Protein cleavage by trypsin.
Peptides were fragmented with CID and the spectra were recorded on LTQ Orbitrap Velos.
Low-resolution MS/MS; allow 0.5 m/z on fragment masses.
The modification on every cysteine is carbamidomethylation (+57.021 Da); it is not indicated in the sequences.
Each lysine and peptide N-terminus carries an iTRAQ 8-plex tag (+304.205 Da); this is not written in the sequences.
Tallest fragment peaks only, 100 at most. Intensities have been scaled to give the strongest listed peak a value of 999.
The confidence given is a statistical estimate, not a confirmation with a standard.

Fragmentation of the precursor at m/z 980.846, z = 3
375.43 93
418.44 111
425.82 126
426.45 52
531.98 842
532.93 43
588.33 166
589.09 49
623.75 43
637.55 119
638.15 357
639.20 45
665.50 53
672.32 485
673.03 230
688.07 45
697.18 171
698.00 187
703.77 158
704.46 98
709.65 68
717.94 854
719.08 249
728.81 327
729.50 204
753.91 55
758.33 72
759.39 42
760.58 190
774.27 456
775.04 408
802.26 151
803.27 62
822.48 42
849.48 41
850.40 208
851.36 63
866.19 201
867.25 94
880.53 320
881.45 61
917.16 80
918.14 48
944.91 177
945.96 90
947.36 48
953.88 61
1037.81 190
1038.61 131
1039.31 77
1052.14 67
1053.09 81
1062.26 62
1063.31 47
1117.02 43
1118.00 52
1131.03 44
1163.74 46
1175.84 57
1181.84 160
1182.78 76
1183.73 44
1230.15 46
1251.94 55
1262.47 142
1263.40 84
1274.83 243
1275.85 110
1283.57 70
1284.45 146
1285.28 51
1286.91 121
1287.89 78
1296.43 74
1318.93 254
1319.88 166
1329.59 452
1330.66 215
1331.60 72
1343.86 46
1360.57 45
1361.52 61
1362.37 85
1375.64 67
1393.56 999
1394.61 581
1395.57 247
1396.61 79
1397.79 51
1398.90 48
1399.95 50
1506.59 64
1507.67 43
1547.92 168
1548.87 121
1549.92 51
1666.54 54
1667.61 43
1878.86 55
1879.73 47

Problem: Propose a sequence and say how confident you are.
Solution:
* LKPDIVCIPDEADM(ox)GTADSLR	firm, 99%

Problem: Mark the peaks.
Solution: 425.82 (b2 2+), 531.98 (b4 2+), 588.33 (b5 2+), 638.15 (b6 2+), 697.18 (y13 2+), 717.94 (b7 2+), 753.91 (y14 2+), 774.27 (b8 2+), 822.48 (a2), 850.40 (b2), 851.36 (b2 isotope), 866.19 (y8), 867.25 (y8 isotope), 880.53 (b10 2+), 944.91 (b11 2+), 947.36 (b3), 1037.81 (b13 2+), 1052.14 (y10), 1262.47 (y20 2+), 1274.83 (b6 or b18-H2O 2+), 1283.57 (b18 2+), 1296.43 (y12), 1393.56 (y13), 1394.61 (y13 isotope), 1506.59 (y14), 1507.67 (y14 isotope), 1547.92 (b8), 1548.87 (b8 isotope), 1666.54 (y15), 1667.61 (y15 isotope), 1878.86 (y17), 1879.73 (y17 isotope)